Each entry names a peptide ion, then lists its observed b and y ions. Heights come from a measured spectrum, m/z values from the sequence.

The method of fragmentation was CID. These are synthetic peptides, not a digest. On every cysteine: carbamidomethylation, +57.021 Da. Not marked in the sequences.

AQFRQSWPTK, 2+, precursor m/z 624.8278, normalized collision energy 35
904.442 ... 999 (b(7))
345.213 ... 386 (y(3))
1102.543 ... 149 (b(9))
718.363 ... 83 (b(6))
531.293 ... 72 (y(4))
1049.553 ... 57 (y(8))
525.280 ... 50 (y(8)²⁺)
589.309 ... 38 (y(9)²⁺)
248.160 ... 35 (y(2))
503.272 ... 35 (b(4))
618.325 ... 29 (y(5))
551.775 ... 26 (b(9)²⁺)
746.383 ... 25 (y(6))
631.331 ... 23 (b(5))
501.251 ... 19 (b(8)²⁺)
200.103 ... 18 (b(2))
452.725 ... 16 (b(7)²⁺)
902.484 ... 16 (y(7))
347.171 ... 12 (b(3))
1001.495 ... 12 (b(8))
316.169 ... 4 (b(5)²⁺)
1177.611 ... 1 (y(9))

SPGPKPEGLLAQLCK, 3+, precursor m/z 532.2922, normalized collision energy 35
488.777 ... 999 (b(10)²⁺)
619.323 ... 876 (y(5))
863.462 ... 392 (b(9))
432.235 ... 383 (b(9)²⁺)
548.286 ... 353 (y(4))
524.295 ... 327 (b(11)²⁺)
732.407 ... 300 (y(6))
588.325 ... 281 (b(12)²⁺)
366.707 ... 257 (y(6)²⁺)
724.882 ... 232 (b(14)²⁺)
644.867 ... 220 (b(13)²⁺)
420.228 ... 182 (y(3))
705.892 ... 176 (y(13)²⁺)
307.143 ... 117 (y(2))
423.249 ... 98 (y(7)²⁺)
310.165 ... 93 (y(5)²⁺)
467.261 ... 76 (b(5))
976.546 ... 71 (b(10))
750.378 ... 65 (b(8))
693.357 ... 38 (b(7))
677.382 ... 32 (y(12)²⁺)
516.281 ... 28 (y(9)²⁺)
451.760 ... 27 (y(8)²⁺)
274.647 ... 21 (y(4)²⁺)
1047.583 ... 20 (b(11))
185.092 ... 19 (b(2))
845.491 ... 19 (y(7))
754.419 ... 16 (y(14)²⁺)
347.182 ... 16 (b(7)²⁺)
564.314 ... 16 (b(6))
564.808 ... 16 (y(10)²⁺)
242.114 ... 10 (b(3))
375.693 ... 10 (b(8)²⁺)
210.617 ... 5 (y(3)²⁺)
902.513 ... 4 (y(8))

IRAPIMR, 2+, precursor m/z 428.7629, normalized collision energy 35
419.243 ... 999 (y(3))
372.221 ... 274 (y(6)²⁺)
587.333 ... 254 (y(5))
682.407 ... 178 (b(6))
175.119 ... 175 (y(1))
516.296 ... 139 (y(4))
551.366 ... 108 (b(5))
341.230 ... 93 (b(3))
270.192 ... 70 (b(2))
306.159 ... 45 (y(2))
743.435 ... 33 (y(6))
276.187 ... 16 (b(5)²⁺)
294.170 ... 16 (y(5)²⁺)
438.282 ... 11 (b(4))